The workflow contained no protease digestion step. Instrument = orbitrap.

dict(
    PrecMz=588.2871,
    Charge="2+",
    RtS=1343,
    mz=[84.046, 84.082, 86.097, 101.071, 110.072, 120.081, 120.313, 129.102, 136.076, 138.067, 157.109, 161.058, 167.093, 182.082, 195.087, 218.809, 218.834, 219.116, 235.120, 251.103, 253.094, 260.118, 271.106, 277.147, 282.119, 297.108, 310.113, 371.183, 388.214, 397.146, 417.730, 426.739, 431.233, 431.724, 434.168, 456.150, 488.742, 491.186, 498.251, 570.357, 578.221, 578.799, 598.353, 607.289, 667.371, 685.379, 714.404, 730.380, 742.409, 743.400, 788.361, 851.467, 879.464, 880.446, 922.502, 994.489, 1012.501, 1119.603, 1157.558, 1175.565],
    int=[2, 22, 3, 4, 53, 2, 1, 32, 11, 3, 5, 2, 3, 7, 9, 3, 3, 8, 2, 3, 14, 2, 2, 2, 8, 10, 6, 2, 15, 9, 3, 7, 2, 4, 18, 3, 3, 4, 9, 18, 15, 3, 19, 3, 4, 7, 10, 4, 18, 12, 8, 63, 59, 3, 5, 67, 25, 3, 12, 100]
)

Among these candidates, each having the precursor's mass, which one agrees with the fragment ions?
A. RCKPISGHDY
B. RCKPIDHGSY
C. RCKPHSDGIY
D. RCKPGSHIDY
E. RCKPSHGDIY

Candidate A: RCKPISGHDY.

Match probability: 0.99
Identified fragments: 84.08 [K-NH3 immonium] | 86.10 [L/I immonium] | 110.07 [H immonium] | 136.08 [Y immonium] | 167.09 [int GH-CO] | 182.08 [y1] | 195.09 [int GH] | 253.09 [int HD] | 260.12 [b2] | 282.12 [int SGH] | 297.11 [y2] | 310.11 [int GHD] | 371.18 [b3-NH3] | 388.21 [b3] | 397.15 [int SGHD] | 431.23 [b8-H2O^2] | 431.72 [b8-NH3^2] | 434.17 [y3] | 488.74 [b9-H2O^2] | 491.19 [y4] | 570.36 [a5] | 578.22 [y5] | 598.35 [b5] | 607.29 [int PISGHD] | 667.37 [b6-H2O] | 685.38 [b6] | 742.41 [b7] | 788.36 [y7] | 851.47 [a8] | 879.46 [b8] | 994.49 [b9] | 1175.57 [p]